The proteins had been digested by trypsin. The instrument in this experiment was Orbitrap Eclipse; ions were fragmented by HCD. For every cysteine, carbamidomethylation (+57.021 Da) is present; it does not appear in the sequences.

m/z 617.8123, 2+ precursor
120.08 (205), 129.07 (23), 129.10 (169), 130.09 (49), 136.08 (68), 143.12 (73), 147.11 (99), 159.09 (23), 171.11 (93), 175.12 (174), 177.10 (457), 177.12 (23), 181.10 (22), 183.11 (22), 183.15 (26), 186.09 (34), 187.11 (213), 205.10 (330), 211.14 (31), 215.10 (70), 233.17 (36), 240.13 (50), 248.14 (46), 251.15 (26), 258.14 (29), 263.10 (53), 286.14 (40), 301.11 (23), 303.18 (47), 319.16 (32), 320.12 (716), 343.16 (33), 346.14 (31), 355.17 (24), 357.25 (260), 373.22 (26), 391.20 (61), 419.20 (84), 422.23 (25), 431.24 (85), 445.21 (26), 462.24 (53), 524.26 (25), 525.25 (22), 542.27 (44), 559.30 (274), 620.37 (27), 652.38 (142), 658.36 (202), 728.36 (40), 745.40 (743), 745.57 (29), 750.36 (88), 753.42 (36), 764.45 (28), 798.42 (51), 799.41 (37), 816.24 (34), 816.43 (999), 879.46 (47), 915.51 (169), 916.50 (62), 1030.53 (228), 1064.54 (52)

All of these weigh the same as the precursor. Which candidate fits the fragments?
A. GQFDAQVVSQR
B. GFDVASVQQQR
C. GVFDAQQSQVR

B, that is, GFDVASVQQQR. Totals of matched b and y ions: 3 for A, 12 for B and 4 for C.

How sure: 99%
Explained peaks: 120.08 is immonium F, 143.12 is internal VA-28, 171.11 is internal VA, 175.12 is y1, 177.10 is a2, 187.11 is internal SV, 205.10 is b2, 215.10 is internal DV, 240.13 is internal VAS-18, 258.14 is internal VAS, 263.10 is internal FD, 303.18 is y2, 320.12 is b3, 391.20 is a4, 419.20 is b4, 431.24 is y3, 542.27 is y4-17, 559.30 is y4, 658.36 is y5, 728.36 is y6-17, 745.40 is y6, 798.42 is y7-18, 799.41 is y7-17, 816.43 is y7, 915.51 is y8, 1030.53 is y9